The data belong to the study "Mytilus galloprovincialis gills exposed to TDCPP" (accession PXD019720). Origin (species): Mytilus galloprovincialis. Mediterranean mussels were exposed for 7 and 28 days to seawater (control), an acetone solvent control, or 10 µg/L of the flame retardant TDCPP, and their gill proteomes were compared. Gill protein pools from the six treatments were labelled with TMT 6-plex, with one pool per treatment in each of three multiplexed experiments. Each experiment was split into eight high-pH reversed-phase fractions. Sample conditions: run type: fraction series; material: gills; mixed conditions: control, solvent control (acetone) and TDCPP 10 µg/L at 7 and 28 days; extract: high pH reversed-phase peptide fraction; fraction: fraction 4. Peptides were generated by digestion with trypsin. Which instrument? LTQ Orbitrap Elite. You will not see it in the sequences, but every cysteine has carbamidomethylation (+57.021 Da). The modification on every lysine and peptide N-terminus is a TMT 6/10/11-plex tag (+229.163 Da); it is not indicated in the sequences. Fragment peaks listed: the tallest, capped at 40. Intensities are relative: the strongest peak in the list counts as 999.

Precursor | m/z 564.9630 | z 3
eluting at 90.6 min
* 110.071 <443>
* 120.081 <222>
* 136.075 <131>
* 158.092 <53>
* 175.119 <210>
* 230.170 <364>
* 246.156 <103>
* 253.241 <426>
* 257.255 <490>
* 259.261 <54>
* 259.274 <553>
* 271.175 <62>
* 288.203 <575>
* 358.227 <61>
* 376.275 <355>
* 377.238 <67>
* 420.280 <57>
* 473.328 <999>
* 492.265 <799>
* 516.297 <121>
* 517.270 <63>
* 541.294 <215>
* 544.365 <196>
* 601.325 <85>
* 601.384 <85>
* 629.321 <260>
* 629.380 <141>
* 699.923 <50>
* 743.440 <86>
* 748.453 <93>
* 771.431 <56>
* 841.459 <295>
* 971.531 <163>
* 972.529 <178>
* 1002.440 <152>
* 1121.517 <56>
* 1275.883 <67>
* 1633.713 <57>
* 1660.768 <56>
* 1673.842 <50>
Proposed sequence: FDHSNDGFAPK, probability 99%
Elemental formula: C71[13C]8H115N17[15N]2O22
Precursor error: -0.1 ppm
Share of listed intensity explained: 47%
Bonds covered: 8 of 10
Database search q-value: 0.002
Source protein: Calmodulin (MGAL_10B047774, A0A8B6HRY0)
Location: 101-111
Taxon: Mytilus galloprovincialis
Precursor neutral mass: 1691.867 Da
Order not shown by the fragments: S4-D6
Fragment ions:
  110.071 immonium H
  120.081 immonium F
  230.170 cleaved tag
  376.275 y1
  377.238 b1
  473.328 y2
  492.265 b2
  544.365 y3
  601.325 a3
  629.321 b3
  748.453 y5
  1002.440 b7